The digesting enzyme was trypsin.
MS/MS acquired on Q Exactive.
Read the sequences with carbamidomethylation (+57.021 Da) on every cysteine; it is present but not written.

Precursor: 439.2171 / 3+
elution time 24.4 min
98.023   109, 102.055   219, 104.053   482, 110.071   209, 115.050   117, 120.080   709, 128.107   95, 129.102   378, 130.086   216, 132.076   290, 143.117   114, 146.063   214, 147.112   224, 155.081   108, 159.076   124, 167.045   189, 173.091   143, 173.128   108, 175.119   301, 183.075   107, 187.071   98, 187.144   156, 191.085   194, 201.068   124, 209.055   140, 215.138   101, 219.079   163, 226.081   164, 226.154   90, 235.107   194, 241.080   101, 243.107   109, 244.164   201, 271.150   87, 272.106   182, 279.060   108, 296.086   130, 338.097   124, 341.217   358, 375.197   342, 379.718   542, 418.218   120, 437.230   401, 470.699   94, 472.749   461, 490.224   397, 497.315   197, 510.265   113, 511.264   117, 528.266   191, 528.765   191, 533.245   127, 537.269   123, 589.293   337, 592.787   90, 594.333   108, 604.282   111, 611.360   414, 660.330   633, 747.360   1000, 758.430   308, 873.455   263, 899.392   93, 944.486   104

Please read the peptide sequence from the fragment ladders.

The precursor at m/z 439.2171 with charge 3+ has a neutral mass of 1314.629 Da.

Starting from water plus a proton (19.018), the y series reads from the C-terminus:
y1 147.112: +128.094 = K
y2 244.164: +97.052 = P
y3 341.217: +97.053 = P
y4 497.315: +156.098 = R
y5 611.360: +114.045 = N
y6 758.430: +147.070 = F
y7 873.455: +115.025 = D
y8 944.486: +71.031 = A
End of the y ladder to MH+: 371.15 = a gap (residues unknown)

Together the steps give [371.15 Da]ADFNRPPK, with each open stretch written as its mass.

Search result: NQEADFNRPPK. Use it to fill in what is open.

Gap 371.15 -> NQE (371.144)
The whole peptide comes to 1314.632 Da, against 1314.629 measured.

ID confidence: 99%
Assigned peaks: {"120.080": "F immonium", "379.718": "y6++", "472.749": "y8++", "611.360": "y5", "437.230": "y7++", "129.102": "y1-H2O", "341.217": "y3", "758.430": "y6", "873.455": "y7", "147.112": "y1", "102.055": "E immonium", "130.086": "y1-NH3", "244.164": "y2", "497.315": "y4", "528.765": "y9-H2O++ isotope", "528.266": "y9-H2O++", "226.081": "b2-NH3", "533.245": "internal DFNR", "537.269": "y9++", "418.218": "internal FNR", "243.107": "b2", "594.333": "y5-NH3", "944.486": "y8", "592.787": "y10-NH3++", "226.154": "y2-H2O"}